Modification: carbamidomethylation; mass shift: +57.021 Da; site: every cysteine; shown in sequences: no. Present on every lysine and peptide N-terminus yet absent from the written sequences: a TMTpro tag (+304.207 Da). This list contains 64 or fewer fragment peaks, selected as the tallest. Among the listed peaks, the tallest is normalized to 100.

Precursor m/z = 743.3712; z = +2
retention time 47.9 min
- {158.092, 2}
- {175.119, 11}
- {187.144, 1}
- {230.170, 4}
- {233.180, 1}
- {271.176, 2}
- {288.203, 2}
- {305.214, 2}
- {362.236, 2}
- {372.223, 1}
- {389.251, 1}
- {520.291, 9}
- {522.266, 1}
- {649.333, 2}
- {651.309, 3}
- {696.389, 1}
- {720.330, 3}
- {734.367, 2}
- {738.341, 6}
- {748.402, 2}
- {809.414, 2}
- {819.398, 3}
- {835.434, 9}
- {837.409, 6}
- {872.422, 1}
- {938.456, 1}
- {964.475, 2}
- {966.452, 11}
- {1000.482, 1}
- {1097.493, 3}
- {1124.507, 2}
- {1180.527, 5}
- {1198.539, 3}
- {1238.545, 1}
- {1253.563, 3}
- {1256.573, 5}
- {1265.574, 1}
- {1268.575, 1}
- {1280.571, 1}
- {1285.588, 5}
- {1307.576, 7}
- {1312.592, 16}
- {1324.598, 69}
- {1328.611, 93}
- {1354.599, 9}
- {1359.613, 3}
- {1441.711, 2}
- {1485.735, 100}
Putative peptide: GCESVEMTLR
Reliability: firm
PTMs: only the fixed ones | Chemical formula: C54[13C]7H105N15[15N]2O21S2 | Theoretical neutral mass: 1484.7288 Da | Matched intensity: 46% | Backbone bonds with an ion: 9 of 9 | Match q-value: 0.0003 | Order taken from the database: none
Annotated peaks: 175.12 y1; 288.20 y2; 389.25 y3; 520.29 y4; 649.33 y5; 748.40 y6; 835.43 y7; 964.48 y8; 1124.51 y9; 362.24 b1; 522.27 b2; 651.31 b3; 738.34 b4; 837.41 b5; 966.45 b6; 1097.49 b7; 1198.54 b8; 158.09 y1-NH3; 271.18 y2-NH3; 372.22 y3-NH3; 720.33 b4-H2O; 819.40 b5-H2O; 1180.53 b8-H2O; 809.41 a5; 938.46 a6; 734.37 precursor-H2O²⁺; 1485.74 precursor; 305.21 whole tag

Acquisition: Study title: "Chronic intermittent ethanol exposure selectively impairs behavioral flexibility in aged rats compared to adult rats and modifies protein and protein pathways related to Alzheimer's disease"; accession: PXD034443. Sample: Rattus norvegicus. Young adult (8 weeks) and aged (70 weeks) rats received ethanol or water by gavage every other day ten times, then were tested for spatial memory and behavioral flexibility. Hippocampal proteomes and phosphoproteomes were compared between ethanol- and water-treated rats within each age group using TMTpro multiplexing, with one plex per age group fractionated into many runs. Recorded for this sample: material: hippocampus; time: young adult (8 weeks old at start); tmt mix: ethanol gavage and water gavage rats; fraction: 15. Enzyme: trypsin. The instrument in this experiment was Q Exactive HF.